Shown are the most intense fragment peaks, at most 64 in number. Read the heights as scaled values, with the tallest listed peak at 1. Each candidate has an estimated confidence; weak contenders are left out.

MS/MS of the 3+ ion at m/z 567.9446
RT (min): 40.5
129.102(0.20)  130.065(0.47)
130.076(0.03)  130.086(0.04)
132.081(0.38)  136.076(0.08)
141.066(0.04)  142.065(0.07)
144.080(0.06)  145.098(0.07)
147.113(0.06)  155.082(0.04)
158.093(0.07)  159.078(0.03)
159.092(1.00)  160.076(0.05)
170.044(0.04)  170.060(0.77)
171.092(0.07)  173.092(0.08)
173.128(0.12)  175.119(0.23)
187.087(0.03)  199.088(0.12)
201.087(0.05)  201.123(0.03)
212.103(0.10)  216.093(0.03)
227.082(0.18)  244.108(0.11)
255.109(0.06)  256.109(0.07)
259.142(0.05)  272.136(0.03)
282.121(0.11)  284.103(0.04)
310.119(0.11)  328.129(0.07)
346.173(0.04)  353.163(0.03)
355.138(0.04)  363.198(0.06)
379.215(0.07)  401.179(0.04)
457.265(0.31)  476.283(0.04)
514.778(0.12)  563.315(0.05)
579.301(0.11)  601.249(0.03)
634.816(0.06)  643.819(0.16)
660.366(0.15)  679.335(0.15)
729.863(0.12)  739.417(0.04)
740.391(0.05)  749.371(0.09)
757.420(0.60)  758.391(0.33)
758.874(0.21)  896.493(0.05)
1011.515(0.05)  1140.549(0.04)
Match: WGTAEEDRPPSLSTR (very strong)
Modifications: none
Precursor mass error: +0.1 ppm
Intensity explained: 53%
Backbone bonds with an ion: 12 of 14
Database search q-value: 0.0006
Observed mass: 1700.812 Da
Peaks accounted for: {"y2-NH3++": 130.076, "int. GT-H2O": 141.066, "int. TA-CO": 145.098, "int. TA-H2O": 155.082, "y1-NH3+": 158.093, "int. GT": 159.078, "imm(W)": 159.092, "int. TA": 173.092, "int. SL-CO": 173.128, "y1+": 175.119, "int. AE": 201.087, "int. SL": 201.123, "b2+": 244.108, "y2-NH3+": 259.142, "int. DR": 272.136, "y3-NH3+": 346.173, "y3+": 363.198, "y7++": 379.215, "int. EDR": 401.179, "y8++": 457.265, "y4+": 476.283, "y9++": 514.778, "y5+": 563.315, "y10++": 579.301, "y11-H2O++": 634.816, "y11++": 643.819, "y6+": 660.366, "y12++": 679.335, "y13++": 729.863, "y7-H2O+": 739.417, "y7-NH3+": 740.391, "y14-H2O++": 749.371, "y7+": 757.420, "y8-NH3+": 896.493, "y9-NH3+": 1011.515}

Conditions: Digest: trypsin. Acquisition instrument: Q Exactive HF.